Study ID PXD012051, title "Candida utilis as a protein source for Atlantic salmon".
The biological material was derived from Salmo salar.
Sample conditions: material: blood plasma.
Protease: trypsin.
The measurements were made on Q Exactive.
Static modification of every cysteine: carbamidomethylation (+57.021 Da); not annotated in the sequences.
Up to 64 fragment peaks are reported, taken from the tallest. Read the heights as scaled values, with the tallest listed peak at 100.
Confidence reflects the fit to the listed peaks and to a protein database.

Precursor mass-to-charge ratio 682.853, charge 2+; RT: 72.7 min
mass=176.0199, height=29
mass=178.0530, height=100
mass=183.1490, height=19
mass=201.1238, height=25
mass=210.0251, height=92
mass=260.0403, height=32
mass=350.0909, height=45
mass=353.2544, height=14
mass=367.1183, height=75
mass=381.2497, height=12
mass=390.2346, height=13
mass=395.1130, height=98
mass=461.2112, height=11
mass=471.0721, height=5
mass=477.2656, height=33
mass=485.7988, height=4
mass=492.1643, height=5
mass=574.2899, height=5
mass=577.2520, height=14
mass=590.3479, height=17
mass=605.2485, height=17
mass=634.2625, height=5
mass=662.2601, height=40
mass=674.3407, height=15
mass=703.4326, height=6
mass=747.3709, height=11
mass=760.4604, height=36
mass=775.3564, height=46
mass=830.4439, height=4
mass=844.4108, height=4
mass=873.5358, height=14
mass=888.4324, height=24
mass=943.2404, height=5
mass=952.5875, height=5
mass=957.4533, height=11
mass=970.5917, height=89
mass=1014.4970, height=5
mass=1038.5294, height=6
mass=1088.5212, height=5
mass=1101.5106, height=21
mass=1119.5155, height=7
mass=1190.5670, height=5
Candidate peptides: {"CN(-nh3)HPLGLISGSVK": "likely, 75%", "none of these": "unlikely, 25%"}
Peak labels:
201.1238,int. IS
367.1183,a3
381.2497,int. PLGL
390.2346,y4
395.1130,b3
477.2656,y5
485.7988,y10++
492.1643,b4
577.2520,a5
590.3479,y6
605.2485,b5
662.2601,b6
674.3407,parent-NH3++
703.4326,y7
760.4604,y8
775.3564,b7
873.5358,y9
888.4324,b8
952.5875,y10-H2O
957.4533,b9-H2O
970.5917,y10
1101.5106,b11-H2O
1119.5155,b11